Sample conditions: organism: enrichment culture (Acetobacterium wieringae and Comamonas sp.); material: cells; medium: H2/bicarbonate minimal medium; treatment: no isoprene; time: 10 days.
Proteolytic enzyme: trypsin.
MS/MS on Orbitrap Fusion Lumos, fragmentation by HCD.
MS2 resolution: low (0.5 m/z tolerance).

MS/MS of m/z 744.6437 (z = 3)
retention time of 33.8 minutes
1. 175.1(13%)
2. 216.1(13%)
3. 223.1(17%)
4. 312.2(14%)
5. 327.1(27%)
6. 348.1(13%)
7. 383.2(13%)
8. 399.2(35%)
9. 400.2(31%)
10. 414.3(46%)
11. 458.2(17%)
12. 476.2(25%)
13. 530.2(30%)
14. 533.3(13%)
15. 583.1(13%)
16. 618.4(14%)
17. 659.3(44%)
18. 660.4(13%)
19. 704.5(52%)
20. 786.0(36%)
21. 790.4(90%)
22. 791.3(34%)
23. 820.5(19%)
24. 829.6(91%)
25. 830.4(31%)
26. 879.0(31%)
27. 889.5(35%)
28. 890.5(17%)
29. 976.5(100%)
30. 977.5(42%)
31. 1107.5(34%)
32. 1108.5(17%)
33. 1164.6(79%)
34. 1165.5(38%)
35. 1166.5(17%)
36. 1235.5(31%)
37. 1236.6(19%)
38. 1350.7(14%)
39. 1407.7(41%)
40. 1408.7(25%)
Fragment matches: 175.1 (y1 +R), 312.2 (y2 +H), 399.2 (y3 +S), 530.2 (y4 +M), 659.3 (y5 +E), 790.4 (y6 +M), 889.5 (y7 +V), 976.5 (y8 +S), 1107.5 (y9 +M), 1164.6 (y10 +G), 583.1 (y10(2+)), 1235.5 (y11 +A), 618.4 (y11(2+)), 1350.7 (y12 +D), 1407.7 (y13 +G), 704.5 (y13(2+)), 786.0 (y14(2+) +Y), 829.6 (y15(2+) +S), 879.0 (y16(2+) +V), 216.1 (b3 +AGS), 476.2 (b5 +EM), 820.5 (y15-H2O(2+)), 327.1 (b4-H2O), 458.2 (b5-H2O), 383.2 (y10-H2O(3+) or y10-NH3(3+)), 660.4 (y5 M+1), 791.3 (y6 M+1), 890.5 (y7 M+1), 977.5 (y8 M+1), 1108.5 (y9 M+1), 1165.5 (y10 M+1), 1236.6 (y11 M+1), 1408.7 (y13 M+1)
Proposed sequence: AGSEMVSYGDAGMSVMEMSHR (prob. 99%)
Mods: none; Molecular formula: C89H142N26O33S4; Calculated monoisotopic mass: 2230.9115 Da; Precursor error: -1.0 ppm; Intensity explained: 87%; Bond coverage: 17 of 20; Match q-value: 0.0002; Observed mass: 2230.909 Da; Order not fixed by the main ion series: A1-S3, E4-M5